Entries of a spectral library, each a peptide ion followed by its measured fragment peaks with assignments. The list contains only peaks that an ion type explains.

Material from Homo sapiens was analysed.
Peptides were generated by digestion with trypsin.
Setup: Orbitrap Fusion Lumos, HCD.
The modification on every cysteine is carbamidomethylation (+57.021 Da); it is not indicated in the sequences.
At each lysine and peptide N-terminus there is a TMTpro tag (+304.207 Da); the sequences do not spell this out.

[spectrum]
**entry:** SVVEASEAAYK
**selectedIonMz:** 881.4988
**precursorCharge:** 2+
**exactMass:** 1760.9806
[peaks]
136.076 4 Imm-Y
305.214 31 intact tag
364.251 5 a1
392.246 62 b1
451.320 100 y1
463.320 16 a2
473.305 10 b2-H2O
491.315 63 b2
562.389 8 a3
590.384 65 b3
614.384 80 y2
685.421 59 y3
691.432 10 a4
719.427 79 b4
756.458 58 y4
762.468 4 a5
790.464 59 b5
849.504 4 a6
859.484 8 b6-H2O
872.494 33 precursor-H2O++
877.496 33 b6
885.501 29 y5
972.533 55 y6
978.544 11 a7
988.529 17 b7-H2O
1006.539 65 b7
1025.559 5 y7-H2O
1043.570 49 y7
1049.579 4 a8
1077.575 76 b8
1130.603 5 b9-H2O
1148.613 91 b9
1154.604 5 y8-H2O
1172.613 49 y8
1271.682 40 y9
1283.679 7 a10
1311.677 43 b10
1370.750 18 y10
P(correct): 99%